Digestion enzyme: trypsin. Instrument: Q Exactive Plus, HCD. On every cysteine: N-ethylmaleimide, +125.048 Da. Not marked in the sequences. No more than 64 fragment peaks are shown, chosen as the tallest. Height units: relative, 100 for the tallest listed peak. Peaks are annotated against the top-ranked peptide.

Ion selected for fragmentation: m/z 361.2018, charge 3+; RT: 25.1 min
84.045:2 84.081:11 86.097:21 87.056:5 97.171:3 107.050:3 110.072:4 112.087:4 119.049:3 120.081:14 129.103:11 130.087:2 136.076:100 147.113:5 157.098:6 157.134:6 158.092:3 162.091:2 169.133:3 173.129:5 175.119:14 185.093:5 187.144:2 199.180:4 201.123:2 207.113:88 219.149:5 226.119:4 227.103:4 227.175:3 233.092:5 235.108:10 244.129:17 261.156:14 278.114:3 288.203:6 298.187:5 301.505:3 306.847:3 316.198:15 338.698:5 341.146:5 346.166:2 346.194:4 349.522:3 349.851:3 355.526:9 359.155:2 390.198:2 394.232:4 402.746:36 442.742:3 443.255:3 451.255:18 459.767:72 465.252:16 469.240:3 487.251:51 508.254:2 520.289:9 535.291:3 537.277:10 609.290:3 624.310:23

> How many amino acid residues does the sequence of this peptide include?
The peptide has 8 residues.

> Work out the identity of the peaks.
175.119  y1
520.289  y4
338.698  y5++
402.746  y6++
459.767  y7++
306.847  y7+++
278.114  b2
158.092  y1-NH3
394.232  y6-NH3++
451.255  y7-NH3++
355.526  parent-NH3+++
84.081  imm. K-NH3
87.056  imm. N
112.087  imm. R-NH3
120.081  imm. F
136.076  imm. Y

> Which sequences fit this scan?
YNKRPTFR
Est. probability: 99%